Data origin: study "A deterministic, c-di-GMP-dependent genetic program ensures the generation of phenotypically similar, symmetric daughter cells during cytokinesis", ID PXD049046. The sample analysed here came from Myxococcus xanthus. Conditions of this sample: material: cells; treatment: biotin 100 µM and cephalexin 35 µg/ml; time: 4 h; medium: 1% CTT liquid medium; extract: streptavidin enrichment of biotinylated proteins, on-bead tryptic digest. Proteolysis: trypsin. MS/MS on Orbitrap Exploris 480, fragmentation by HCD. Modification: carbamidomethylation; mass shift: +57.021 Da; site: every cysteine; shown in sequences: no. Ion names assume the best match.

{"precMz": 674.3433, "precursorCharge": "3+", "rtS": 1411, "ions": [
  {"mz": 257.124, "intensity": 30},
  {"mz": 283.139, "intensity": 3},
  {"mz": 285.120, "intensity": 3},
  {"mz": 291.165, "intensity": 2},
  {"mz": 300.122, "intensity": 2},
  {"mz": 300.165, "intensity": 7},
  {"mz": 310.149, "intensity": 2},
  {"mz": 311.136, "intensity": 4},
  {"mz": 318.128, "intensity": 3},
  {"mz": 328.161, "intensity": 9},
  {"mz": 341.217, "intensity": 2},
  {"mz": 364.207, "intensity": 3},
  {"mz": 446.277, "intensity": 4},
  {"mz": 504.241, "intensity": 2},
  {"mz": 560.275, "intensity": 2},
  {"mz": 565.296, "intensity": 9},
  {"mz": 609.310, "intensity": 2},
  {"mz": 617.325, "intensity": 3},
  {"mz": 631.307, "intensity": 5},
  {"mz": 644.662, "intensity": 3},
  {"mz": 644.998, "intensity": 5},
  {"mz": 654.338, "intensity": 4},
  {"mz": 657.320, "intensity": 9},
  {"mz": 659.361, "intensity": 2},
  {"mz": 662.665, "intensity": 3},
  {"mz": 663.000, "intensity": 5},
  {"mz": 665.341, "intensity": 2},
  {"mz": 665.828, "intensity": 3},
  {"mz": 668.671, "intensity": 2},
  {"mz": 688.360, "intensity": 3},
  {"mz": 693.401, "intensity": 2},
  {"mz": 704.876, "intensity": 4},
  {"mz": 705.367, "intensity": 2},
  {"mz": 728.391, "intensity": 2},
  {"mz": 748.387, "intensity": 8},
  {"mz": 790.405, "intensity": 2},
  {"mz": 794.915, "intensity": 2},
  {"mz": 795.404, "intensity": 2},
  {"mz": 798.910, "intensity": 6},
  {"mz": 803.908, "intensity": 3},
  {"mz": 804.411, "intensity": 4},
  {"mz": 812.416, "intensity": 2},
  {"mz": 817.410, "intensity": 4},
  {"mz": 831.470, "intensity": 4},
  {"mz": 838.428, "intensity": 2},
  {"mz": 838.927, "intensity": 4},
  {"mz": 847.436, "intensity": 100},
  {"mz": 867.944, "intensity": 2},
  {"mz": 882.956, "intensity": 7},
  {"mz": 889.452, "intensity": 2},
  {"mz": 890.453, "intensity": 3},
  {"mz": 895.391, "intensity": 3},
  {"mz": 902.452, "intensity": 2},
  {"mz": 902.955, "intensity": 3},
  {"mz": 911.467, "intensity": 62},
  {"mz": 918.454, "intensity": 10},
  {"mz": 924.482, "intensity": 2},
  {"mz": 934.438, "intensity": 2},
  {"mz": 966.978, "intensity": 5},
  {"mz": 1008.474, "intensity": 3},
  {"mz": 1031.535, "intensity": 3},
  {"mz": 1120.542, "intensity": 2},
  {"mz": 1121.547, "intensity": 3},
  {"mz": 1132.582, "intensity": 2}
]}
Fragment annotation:
446.28	y4
704.88	y12++
748.39	y13++ +S
798.91	y14++ +T
847.44	y15++ +P
882.96	y16++ +A
911.47	y17++ +G
257.12	b3 +AQG
328.16	b4 +A
838.43	y15-H2O++
838.93	y15-NH3++
902.96	y17-NH3++
966.98	y18-NH3++
310.15	b4-H2O
311.14	b4-NH3
300.17	a4
668.67	parent-NH3+++
Match: AQGAPTSTFNRPFAEALRS
Estimated probability: 90%
Mods: none | Chemical formula: C88H137N27O28 | Monoisotopic mass: 2020.0126 Da | Mass error: -2.3 ppm | Backbone bonds with an ion: 7 of 18 | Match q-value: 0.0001 | Organism: Myxococcus xanthus | Neutral mass: 2020.008 Da | Stretches of unproven order: A1-Q2, T8-E15, A16-S19
Likely also present: TDTLTEAIEEAR [z=2] - b3 318.13, y4 504.24, y5 617.33, y6 688.36, y7 817.41, y8 918.45, y9 1031.54, y10 1132.58